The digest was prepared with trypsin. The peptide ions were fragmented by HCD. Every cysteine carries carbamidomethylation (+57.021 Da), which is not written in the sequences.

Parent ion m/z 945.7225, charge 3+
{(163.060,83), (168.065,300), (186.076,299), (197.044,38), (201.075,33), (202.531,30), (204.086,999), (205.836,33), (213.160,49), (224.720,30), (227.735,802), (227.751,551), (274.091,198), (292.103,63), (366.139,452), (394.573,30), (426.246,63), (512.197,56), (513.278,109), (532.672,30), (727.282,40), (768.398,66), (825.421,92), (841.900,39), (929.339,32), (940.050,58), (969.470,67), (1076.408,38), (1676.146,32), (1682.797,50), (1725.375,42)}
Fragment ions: y4 at 426.25, y5 +S at 513.28, y8 +PSA at 768.40, y9 +G at 825.42, y11 +GS at 969.47, b6 at 727.28, b8 +SD at 929.34, b9 +F at 1076.41, precursor-NH3^3 at 940.05
ID: HCDSINSDFGSESGGGGDSGSGPSASPGPR
Certainty: 90%
Modifications: only the fixed ones; Molecular formula: C111H167N37O49S; Calculated mass: 2834.1434 Da; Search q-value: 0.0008; Residues the ladder does not order: H1-N6, S7-D8, G10-S19, G20-S21, P23-A25, P27-R30